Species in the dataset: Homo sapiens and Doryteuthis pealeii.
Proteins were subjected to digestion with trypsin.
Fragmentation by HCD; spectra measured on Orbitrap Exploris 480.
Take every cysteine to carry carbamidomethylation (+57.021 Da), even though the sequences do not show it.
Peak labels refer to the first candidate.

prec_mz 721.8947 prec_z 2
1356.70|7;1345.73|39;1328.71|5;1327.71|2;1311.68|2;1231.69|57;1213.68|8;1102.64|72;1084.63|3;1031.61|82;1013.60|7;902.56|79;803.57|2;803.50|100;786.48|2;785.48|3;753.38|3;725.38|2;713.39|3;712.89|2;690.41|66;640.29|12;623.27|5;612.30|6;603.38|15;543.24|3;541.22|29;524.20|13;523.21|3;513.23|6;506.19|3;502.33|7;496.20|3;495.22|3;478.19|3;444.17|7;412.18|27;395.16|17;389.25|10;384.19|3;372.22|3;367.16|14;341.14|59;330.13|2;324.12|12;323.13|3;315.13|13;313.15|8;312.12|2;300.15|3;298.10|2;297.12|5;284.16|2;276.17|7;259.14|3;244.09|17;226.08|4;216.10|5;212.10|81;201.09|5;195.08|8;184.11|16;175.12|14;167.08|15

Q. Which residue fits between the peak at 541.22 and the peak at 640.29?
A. The two peaks differ by 99.07; this matches valine (V), residue mass 99.07.

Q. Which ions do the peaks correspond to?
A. [(803.50, "y7"), (1031.61, "y9"), (212.10, "b2"), (902.56, "y8"), (1102.64, "y10"), (690.41, "y6"), (341.14, "b3"), (1231.69, "y11"), (1345.73, "y12"), (541.22, "b5"), (412.18, "b4"), (395.16, "b4-17"), (244.09, "int(NE)"), (184.11, "a2"), (603.38, "y5"), (175.12, "y1"), (524.20, "b5-17"), (315.13, "int(NEA)"), (324.12, "b3-17"), (640.29, "b6"), (389.25, "y3"), (195.08, "b2-17"), (1213.68, "y11-18"), (313.15, "a3"), (502.33, "y4"), (276.17, "y2"), (1013.60, "y9-18"), (444.17, "int(NEAE)"), (513.23, "a5"), (612.30, "a6"), (623.27, "b6-17"), (297.12, "int(NEA-18)"), (1328.71, "y12-17"), (216.10, "int(NE-28)"), (201.09, "int(EA)"), (226.08, "int(NE-18)"), (523.21, "b5-18"), (713.39, "p-17^2+"), (372.22, "y3-17"), (384.19, "a4"), (753.38, "b7"), (785.48, "y7-18"), (259.14, "y2-17"), (1084.63, "y10-18"), (300.15, "int(AEV)"), (323.13, "b3-18"), (712.89, "p-18^2+"), (330.13, "int(EAE)"), (725.38, "a7"), (786.48, "y7-17"), (312.12, "int(EAE-18)"), (1327.71, "y12-18")]

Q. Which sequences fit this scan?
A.
1. PNEAEVLSTILTR - 0.99

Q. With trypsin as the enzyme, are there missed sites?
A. None.

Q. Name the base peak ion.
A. At m/z 803.50 the ion is y7, which denotes the last 7 residues (LSTILTR), charge 1+.